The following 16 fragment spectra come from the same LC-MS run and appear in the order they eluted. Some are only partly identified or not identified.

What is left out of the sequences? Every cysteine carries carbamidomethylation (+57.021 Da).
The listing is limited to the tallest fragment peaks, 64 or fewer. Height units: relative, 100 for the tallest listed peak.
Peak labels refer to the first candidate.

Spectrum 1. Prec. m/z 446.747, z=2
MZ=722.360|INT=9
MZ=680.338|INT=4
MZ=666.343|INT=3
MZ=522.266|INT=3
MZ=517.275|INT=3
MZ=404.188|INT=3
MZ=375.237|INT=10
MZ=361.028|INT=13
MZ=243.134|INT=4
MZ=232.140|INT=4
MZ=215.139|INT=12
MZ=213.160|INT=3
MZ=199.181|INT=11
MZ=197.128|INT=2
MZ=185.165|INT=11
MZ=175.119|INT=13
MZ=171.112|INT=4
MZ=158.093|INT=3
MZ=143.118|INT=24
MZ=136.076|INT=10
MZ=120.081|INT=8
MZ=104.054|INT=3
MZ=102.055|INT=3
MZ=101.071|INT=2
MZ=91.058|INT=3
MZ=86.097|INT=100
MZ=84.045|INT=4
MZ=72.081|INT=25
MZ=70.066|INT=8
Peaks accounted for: {"y1 +R": 175.119, "y2 +G": 232.140, "y4 +GD": 404.188, "y5 +L": 517.275, "y6 +Y": 680.338, "b2 +VL": 213.160, "y1-NH3": 158.093, "a2": 185.165, "int LG-CO": 143.118, "int LG": 171.112, "immonium V": 72.081, "immonium L/I": 86.097, "immonium Y": 136.076}
Best match: VLYLGDGR
Confidence in the match: confident
Close rivals: none
Theoretical neutral mass: 891.4814 Da
Explained intensity: 68%
Backbone bonds with an ion: 5 of 7
Observed mass: 891.479 Da

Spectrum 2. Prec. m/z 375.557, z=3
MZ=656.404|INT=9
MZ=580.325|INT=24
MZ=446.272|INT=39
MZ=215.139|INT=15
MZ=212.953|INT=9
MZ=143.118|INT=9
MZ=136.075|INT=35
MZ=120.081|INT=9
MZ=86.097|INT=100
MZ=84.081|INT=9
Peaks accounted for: {"y4": 446.272, "b4": 580.325, "int IT": 215.139, "immonium L/I": 86.097, "immonium F": 120.081, "immonium Y": 136.075}
Best match: RLFYVGITR
Confidence in the match: fairly confident
Close rivals: none
Theoretical neutral mass: 1123.6502 Da
Explained intensity: 86%
Backbone bonds with an ion: 2 of 8
Observed mass: 1123.649 Da

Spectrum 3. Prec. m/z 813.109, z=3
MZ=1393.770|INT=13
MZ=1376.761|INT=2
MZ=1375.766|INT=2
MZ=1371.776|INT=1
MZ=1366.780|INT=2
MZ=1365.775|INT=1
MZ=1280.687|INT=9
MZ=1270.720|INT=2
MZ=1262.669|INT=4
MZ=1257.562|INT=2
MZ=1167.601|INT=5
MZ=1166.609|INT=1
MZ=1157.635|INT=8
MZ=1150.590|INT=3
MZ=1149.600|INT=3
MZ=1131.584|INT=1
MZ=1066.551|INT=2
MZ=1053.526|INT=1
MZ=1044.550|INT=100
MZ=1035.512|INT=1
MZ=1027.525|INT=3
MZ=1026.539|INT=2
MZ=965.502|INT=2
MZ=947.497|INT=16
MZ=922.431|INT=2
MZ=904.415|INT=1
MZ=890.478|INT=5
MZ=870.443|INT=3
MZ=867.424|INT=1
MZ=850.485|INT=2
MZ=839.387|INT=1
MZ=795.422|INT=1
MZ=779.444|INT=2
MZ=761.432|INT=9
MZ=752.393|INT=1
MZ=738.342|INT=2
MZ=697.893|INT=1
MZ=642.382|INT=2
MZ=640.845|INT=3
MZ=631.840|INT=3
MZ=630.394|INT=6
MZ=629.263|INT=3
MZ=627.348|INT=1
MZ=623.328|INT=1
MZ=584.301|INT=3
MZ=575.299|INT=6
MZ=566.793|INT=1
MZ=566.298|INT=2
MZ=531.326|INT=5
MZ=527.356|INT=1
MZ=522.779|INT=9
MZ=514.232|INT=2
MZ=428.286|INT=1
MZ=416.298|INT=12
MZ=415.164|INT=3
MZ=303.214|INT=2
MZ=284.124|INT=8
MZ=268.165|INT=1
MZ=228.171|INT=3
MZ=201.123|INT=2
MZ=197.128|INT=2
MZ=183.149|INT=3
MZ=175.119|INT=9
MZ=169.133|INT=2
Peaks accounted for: {"y1 +R": 175.119, "y2 +K": 303.214, "y3 +L": 416.298, "y4 +D": 531.326, "y5 +V": 630.394, "y6 +M": 761.432, "y7 +E": 890.478, "y8 +G": 947.497, "y9 +P": 1044.550, "y9++": 522.779, "y10 +L": 1157.635, "y11 +L": 1270.720, "y12 +T": 1371.776, "b2 +KV": 228.171, "b4 +TV": 428.286, "b5 +V": 527.356, "b6 +D": 642.382, "b7 +H": 779.444, "b8 +A": 850.485, "b9 +D": 965.502, "b10 +T": 1066.551, "b11 +T": 1167.601, "b11++": 584.301, "b12 +L": 1280.687, "b12++": 640.845, "b13 +L": 1393.770, "y9-H2O": 1026.539, "y9-NH3": 1027.525, "y11-NH3++": 627.348, "b11-H2O": 1149.600, "b11-H2O++": 575.299, "b12-H2O": 1262.669, "b12-H2O++": 631.840, "b13-H2O": 1375.766, "a13": 1365.775, "int VT": 201.123, "int LPG": 268.165, "int PGE": 284.124, "int PGEM": 415.164, "int PGEMV": 514.232, "int PGEMVD": 629.263, "a13 M+1": 1366.780, "b13-H2O M+1": 1376.761}
Best match: KVTVVDHADTTLLPGEMVDLKR
Confidence in the match: confident
Close rivals: none
Theoretical neutral mass: 2436.3046 Da
Explained intensity: 89%
Backbone bonds with an ion: 19 of 21
Protein: DNA-directed RNA polymerase subunit beta' (rpoC, A0AAJ5VCT3)
Observed mass: 2436.305 Da

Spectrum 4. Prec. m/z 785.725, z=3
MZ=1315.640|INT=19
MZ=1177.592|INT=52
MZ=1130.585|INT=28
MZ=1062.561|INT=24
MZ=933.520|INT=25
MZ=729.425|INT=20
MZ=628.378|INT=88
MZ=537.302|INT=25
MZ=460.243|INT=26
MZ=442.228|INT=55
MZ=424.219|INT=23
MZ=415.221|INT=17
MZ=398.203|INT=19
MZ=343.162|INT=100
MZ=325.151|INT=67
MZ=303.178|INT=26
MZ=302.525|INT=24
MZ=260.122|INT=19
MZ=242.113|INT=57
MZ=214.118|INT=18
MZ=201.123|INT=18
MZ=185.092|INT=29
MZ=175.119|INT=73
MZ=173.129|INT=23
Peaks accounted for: {"y1 +R": 175.119, "y6": 628.378, "y7 +T": 729.425, "y9 +GF": 933.520, "y10 +E": 1062.561, "y11 +D": 1177.592, "b3 +TGT": 260.122, "b5 +TV": 460.243, "b3-H2O": 242.113, "b4-H2O": 343.162, "b5-H2O": 442.228, "int TV-CO": 173.129, "int TV": 201.123}
Best match: TGTTVLGPAENHDEGFTPGSVLR
Confidence in the match: fairly confident
Close rivals: none
Theoretical neutral mass: 2354.1503 Da
Explained intensity: 66%
Backbone bonds with an ion: 8 of 22
Observed mass: 2354.153 Da

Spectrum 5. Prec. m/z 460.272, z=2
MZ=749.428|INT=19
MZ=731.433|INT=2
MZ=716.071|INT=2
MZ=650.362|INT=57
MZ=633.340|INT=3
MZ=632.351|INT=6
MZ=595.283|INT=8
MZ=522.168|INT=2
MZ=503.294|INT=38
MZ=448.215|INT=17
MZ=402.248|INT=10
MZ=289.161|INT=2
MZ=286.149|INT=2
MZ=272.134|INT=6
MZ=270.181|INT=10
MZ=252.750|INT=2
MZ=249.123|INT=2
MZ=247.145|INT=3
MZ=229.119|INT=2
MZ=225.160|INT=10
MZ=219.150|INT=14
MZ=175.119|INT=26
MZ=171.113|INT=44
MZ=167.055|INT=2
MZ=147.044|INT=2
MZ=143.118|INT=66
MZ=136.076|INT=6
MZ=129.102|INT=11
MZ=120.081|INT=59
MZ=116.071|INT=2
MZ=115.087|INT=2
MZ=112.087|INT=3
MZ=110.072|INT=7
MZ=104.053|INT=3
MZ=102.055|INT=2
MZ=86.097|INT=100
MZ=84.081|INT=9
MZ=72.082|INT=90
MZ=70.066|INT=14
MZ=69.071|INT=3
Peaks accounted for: {"y1 +R": 175.119, "y2 +N": 289.161, "y3 +L": 402.248, "y4 +T": 503.294, "y5 +F": 650.362, "y6 +V": 749.428, "b2 +GL": 171.113, "b3 +V": 270.181, "y2-NH3": 272.134, "y5-H2O": 632.351, "y5-NH3": 633.340, "a2": 143.118, "int VF-CO": 219.150, "int VF": 247.145, "int FT": 249.123, "immonium V": 72.082, "immonium L/I": 86.097, "immonium R-NH3": 112.087, "immonium F": 120.081}
Best match: GLVFTLNR
Confidence in the match: confident
Close rivals: none
Theoretical neutral mass: 918.5287 Da
Explained intensity: 84%
Backbone bonds with an ion: 6 of 7
Observed mass: 918.529 Da

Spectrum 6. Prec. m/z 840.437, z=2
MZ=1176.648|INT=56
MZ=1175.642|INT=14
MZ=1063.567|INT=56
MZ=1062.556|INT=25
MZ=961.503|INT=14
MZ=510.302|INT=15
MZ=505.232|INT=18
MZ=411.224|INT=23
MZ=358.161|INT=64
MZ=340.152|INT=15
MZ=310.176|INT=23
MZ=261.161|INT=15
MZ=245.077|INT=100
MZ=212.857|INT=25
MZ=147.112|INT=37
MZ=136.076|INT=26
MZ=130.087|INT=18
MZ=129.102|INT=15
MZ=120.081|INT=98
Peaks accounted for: {"y1 +K": 147.112, "y2 +Y": 310.176, "y3 +T": 411.224, "y8": 961.503, "y9 +T": 1062.556, "y10 +L": 1175.642, "b2 +ED": 245.077, "b3 +L": 358.161, "b4 +F": 505.232, "y1-H2O": 129.102, "y1-NH3": 130.087, "b3-H2O": 340.152, "int LF": 261.161, "immonium F": 120.081, "immonium Y": 136.076}
Best match: EDLFLTSNHLVTYK
Confidence in the match: confident
Close rivals: none
Theoretical neutral mass: 1678.8566 Da
Explained intensity: 77%
Backbone bonds with an ion: 8 of 13
Observed mass: 1678.859 Da

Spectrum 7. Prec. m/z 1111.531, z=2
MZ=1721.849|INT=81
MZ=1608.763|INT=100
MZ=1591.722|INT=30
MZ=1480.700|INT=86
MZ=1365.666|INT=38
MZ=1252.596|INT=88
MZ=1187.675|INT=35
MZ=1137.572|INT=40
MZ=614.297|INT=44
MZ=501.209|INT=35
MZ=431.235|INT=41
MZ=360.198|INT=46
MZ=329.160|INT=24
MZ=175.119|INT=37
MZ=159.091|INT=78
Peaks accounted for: {"y1 +R": 175.119, "y3 +GQ": 360.198, "y4 +A": 431.235, "y11": 1137.572, "y12 +D": 1252.596, "y13 +L": 1365.666, "y14 +D": 1480.700, "y15 +Q": 1608.763, "y16 +I": 1721.849, "b5": 501.209, "b6 +I": 614.297, "y15-NH3": 1591.722, "int AWA": 329.160, "immonium W": 159.091}
Best match: GDAWAIQDLDSTNGTFVAGQR
Confidence in the match: fairly confident
Close rivals: none
Theoretical neutral mass: 2221.0400 Da
Explained intensity: 96%
Backbone bonds with an ion: 9 of 20
Observed mass: 2221.047 Da

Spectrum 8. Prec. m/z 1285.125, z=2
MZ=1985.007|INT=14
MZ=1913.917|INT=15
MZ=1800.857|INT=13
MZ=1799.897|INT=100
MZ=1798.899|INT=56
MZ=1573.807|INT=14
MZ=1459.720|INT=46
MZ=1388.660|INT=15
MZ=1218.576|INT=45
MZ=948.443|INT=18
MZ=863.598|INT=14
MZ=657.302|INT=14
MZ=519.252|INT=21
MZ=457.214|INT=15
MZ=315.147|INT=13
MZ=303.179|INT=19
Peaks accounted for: {"y2 +QR": 303.179, "y4 +SE": 519.252, "y9": 948.443, "y13": 1218.576, "y16 +AGI": 1459.720, "y19 +PEI": 1798.899, "b3 +AGW": 315.147, "b7": 657.302, "y19 M+1": 1799.897}
Best match: AGWAAEANPEIAGIAAGAAAATDSEQR
Confidence in the match: fairly confident
Close rivals: none
Theoretical neutral mass: 2568.2205 Da
Explained intensity: 77%
Backbone bonds with an ion: 8 of 26
Observed mass: 2568.235 Da

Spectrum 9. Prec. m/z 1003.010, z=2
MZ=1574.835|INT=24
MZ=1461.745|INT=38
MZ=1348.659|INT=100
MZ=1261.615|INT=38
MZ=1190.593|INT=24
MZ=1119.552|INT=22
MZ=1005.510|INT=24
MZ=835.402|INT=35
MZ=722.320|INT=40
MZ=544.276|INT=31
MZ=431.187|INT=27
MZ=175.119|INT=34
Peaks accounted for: {"y1 +R": 175.119, "y6": 722.320, "y7 +I": 835.402, "y9 +AV": 1005.510, "y10 +N": 1119.552, "y11 +A": 1190.593, "y12 +A": 1261.615, "y13 +S": 1348.659, "y14 +L": 1461.745, "y15 +I": 1574.835, "b4": 431.187, "b5 +I": 544.276}
Best match: STQNILSAANAVIGNNFDR
Confidence in the match: confident
Close rivals: none
Theoretical neutral mass: 2004.0025 Da
Explained intensity: 100%
Backbone bonds with an ion: 10 of 18
Observed mass: 2004.005 Da

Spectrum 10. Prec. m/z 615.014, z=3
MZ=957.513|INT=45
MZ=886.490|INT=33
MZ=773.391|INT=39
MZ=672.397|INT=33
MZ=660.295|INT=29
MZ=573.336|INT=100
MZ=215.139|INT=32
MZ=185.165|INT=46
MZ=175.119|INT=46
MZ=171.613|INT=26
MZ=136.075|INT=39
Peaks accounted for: {"y1 +R": 175.119, "y5": 573.336, "y6 +V": 672.397, "b6": 660.295, "b7 +L": 773.391, "b9 +LA": 957.513, "int LT": 215.139}
Best match: TRSDAELLALTVAVVER
Confidence in the match: fairly confident
Close rivals: none
Theoretical neutral mass: 1842.0211 Da
Explained intensity: 69%
Backbone bonds with an ion: 6 of 16
Observed mass: 1842.020 Da

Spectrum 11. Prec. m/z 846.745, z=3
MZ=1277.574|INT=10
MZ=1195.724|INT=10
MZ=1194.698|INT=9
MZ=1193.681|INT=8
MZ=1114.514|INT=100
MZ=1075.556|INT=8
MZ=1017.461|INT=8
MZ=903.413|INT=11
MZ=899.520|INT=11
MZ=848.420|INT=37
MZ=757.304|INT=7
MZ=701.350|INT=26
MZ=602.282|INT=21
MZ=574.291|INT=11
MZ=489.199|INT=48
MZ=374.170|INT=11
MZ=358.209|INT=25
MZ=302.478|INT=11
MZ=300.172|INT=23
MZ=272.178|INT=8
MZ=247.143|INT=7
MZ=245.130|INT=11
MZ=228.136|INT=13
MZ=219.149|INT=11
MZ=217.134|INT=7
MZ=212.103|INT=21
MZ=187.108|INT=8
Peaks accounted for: {"y3 +PNK": 358.209, "y9": 903.413, "y10 +N": 1017.461, "y11 +P": 1114.514, "y12 +Y": 1277.574, "b2 +SV": 187.108, "int PFE": 374.170, "int PFED": 489.199, "int PFEDI": 602.282, "int PFEDIV": 701.350}
Best match: SVPFEDIVFVQYPNGTDSANPNK
Confidence in the match: fairly confident
Close rivals: none
Theoretical neutral mass: 2537.2074 Da
Explained intensity: 56%
Backbone bonds with an ion: 6 of 22
Observed mass: 2537.213 Da

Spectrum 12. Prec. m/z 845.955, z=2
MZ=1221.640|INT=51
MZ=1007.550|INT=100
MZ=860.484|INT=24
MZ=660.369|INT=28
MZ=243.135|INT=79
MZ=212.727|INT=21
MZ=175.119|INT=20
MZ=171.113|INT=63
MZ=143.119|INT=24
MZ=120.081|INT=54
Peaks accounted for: {"y1 +R": 175.119, "y6": 660.369, "y8 +TV": 860.484, "y9 +F": 1007.550, "y11 +DV": 1221.640, "b2 +LE": 243.135, "immonium F": 120.081}
Best match: LEVQDVFTVTAAELR
Confidence in the match: fairly confident
Close rivals: none
Theoretical neutral mass: 1689.8938 Da
Explained intensity: 77%
Backbone bonds with an ion: 6 of 14
Observed mass: 1689.895 Da

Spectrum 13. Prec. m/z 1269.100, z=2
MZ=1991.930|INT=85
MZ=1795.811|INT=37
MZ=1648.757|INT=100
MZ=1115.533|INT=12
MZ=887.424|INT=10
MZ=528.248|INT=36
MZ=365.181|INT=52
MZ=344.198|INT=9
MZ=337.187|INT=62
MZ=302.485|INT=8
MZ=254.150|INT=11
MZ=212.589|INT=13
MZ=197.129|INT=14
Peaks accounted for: {"y7": 887.424, "y9 +EV": 1115.533, "y14": 1648.757, "y15 +F": 1795.811, "y17 +PV": 1991.930, "b4-H2O": 365.181, "b5-H2O": 528.248, "int PV": 197.129, "int PGV": 254.150, "int PVF": 344.198}
Best match: EPGVYPVFPAYSDEVYSFVSER
Confidence in the match: tentative
Close rivals: none
Observed mass: 2536.185 Da

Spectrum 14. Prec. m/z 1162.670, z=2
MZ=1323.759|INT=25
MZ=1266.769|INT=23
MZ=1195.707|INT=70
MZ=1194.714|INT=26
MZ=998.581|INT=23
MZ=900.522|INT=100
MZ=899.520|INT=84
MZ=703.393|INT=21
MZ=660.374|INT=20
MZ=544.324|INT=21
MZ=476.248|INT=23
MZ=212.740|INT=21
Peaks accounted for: {"y7": 703.393, "y9 +PV": 899.520, "y10 +V": 998.581, "y12 +PV": 1194.714, "b5": 476.248, "b7 +LA": 660.374}
Best match: TGVAFLALQTGAPVVPVGLIGTDK
Confidence in the match: fairly confident
Close rivals: none
Theoretical neutral mass: 2323.3151 Da
Explained intensity: 43%
Backbone bonds with an ion: 6 of 23
Observed mass: 2323.325 Da

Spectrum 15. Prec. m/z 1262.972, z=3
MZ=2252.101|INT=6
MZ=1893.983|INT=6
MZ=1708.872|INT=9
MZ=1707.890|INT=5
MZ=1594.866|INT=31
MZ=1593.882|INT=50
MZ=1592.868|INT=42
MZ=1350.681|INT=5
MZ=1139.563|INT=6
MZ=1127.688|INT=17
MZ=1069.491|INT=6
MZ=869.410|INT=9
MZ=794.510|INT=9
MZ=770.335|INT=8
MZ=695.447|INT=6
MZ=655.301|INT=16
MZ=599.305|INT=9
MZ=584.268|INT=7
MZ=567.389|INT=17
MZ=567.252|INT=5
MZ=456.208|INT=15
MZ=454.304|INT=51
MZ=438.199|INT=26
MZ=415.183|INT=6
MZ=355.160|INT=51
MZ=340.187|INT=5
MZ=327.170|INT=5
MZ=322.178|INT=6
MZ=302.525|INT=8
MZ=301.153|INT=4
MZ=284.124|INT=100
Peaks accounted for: {"y4": 454.304, "y5 +L": 567.389, "y6 +Q": 695.447, "y7 +V": 794.510, "y10 +GYI": 1127.688, "y14": 1592.868, "y15 +D": 1707.890, "b3 +ELP": 340.187, "b3-H2O": 322.178, "int PAD": 284.124, "int ATQ": 301.153, "int PADA": 355.160, "int ADVE": 415.183, "int PADAT": 456.208, "int PADATQ": 584.268, "y14 M+1": 1593.882}
Best match: ELPADATQADVEALIDELNADPACHGYIVQLPLPK
Confidence in the match: tentative
Close rivals: none
Observed mass: 3785.894 Da

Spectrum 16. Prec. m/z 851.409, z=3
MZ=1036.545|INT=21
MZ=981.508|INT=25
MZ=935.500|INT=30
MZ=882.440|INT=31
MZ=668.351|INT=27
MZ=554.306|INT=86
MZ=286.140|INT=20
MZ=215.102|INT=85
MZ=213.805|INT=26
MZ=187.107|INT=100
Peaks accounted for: {"y5": 554.306, "y6 +N": 668.351, "y8 +DV": 882.440, "y9 +V": 981.508, "b2 +DV": 215.102, "a2": 187.107}
Best match: DVFSLDEFTAAFDIVDVNPNPAR
Confidence in the match: tentative
Close rivals: none
Observed mass: 2551.205 Da

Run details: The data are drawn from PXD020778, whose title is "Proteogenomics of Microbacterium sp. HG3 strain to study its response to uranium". Taxon: Microbacterium sp. Conditions of this sample: strain: HG3. Peptides were produced with trypsin as the protease. Source instrument: Q Exactive HF.